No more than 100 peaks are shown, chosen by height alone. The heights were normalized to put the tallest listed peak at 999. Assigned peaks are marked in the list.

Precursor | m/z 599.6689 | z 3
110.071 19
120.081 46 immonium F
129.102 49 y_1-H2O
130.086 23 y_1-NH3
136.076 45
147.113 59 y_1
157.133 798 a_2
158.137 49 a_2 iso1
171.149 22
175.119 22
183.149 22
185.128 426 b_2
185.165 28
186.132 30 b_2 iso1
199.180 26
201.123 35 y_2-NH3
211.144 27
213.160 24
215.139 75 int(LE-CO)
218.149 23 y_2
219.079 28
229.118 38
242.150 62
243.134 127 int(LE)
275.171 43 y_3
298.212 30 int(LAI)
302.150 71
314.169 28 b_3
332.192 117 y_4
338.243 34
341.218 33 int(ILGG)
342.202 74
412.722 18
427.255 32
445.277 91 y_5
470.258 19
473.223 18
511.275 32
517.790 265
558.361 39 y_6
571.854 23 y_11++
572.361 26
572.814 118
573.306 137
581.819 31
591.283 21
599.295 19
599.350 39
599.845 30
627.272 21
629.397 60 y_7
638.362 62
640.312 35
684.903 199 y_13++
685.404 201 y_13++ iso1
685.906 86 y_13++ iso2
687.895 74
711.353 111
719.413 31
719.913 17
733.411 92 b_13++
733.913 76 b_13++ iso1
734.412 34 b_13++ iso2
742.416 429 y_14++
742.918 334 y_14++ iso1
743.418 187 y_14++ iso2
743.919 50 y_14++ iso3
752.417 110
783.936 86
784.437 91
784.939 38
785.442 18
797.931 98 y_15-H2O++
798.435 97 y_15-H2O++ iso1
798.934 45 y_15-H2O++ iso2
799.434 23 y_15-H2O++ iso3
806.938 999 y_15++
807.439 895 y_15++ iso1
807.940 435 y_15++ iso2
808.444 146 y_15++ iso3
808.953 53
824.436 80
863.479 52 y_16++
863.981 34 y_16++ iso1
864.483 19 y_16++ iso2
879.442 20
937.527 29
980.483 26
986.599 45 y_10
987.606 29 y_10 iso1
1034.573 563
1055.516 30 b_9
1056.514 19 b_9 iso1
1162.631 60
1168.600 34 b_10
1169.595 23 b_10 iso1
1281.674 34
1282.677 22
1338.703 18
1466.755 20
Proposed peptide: ALES(+27.99)PERPFLAILGGAK
Match probability: 90%
Modifications: formylation on S4 | Monoisotopic mass: 1795.9832 Da | Mass error: +0.9 ppm | Cleavages seen: 14 of 16 | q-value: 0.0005 | From protein: Phosphoglycerate kinase 1 (PGK1, P00558) | Protein positions: 200-216 | Observed mass: 1795.985 Da | Order not shown by the fragments: P5-E6, P8-F9

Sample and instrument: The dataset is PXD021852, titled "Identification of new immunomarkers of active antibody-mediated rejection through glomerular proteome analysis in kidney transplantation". The material is from Homo sapiens. The sample: material: laser-microdissected glomeruli from FFPE kidney allograft biopsy. The proteins had been digested by trypsin. Instrument for these spectra: Orbitrap Fusion Lumos.